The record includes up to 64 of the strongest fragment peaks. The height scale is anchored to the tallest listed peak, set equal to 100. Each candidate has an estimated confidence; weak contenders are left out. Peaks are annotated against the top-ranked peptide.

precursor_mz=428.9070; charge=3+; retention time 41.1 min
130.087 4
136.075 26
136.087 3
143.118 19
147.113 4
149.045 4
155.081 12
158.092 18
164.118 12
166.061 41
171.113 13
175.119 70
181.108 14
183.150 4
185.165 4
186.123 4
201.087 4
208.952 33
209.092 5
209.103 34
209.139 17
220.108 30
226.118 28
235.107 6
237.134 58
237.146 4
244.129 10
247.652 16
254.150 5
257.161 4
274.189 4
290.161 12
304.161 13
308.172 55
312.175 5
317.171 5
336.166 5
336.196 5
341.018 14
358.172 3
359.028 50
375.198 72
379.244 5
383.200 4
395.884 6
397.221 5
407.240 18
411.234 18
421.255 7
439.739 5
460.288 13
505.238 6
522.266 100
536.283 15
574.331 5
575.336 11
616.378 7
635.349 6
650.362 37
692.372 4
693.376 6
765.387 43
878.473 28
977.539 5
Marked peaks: 175.119 = y1 +R | 304.161 = y2 +E | 375.198 = y3 +A | 522.266 = y4 +F | 650.362 = y5 +K | 765.387 = y6 +D | 383.200 = y6^2+ | 878.473 = y7 +I | 439.739 = y7^2+ | 977.539 = y8 +V | 395.884 = y10^3+ +HA | 237.134 = b2 +VH | 308.172 = b3 +A | 407.240 = b4 +V | 635.349 = b6 +ID | 158.092 = y1-NH3 | 358.172 = y3-NH3 | 505.238 = y4-NH3 | 317.171 = y5-NH3^2+ | 290.161 = b3-H2O | 209.139 = a2 | 379.244 = a4 | 143.118 = int(AV-CO) | 171.113 = int(AV) | 181.108 = int(HA-CO) | 201.087 = int(AE) | 209.103 = int(HA) | 244.129 = int(DK) | 421.255 = int(HAVI)
Sequence: VHAVIDKFAER
Confidence in the match: high
Elemental formula: C58H93N17O16 | Monoisotopic mass: 1283.6986 Da | Precursor mass error: +0.4 ppm | Matched intensity: 62% | Bond coverage: 10 of 10 | From protein: Plasma membrane ATPase (KK1_027519, A0A151S7C9) | Location: 447-457 | Protein's organism: Cajanus cajan | Order not shown by the fragments: none

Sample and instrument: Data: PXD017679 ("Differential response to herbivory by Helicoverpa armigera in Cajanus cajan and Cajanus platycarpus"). Species of origin: Cajanus cajan. The sample: material: leaf. The digesting enzyme was trypsin. MS/MS acquired on Q Exactive HF.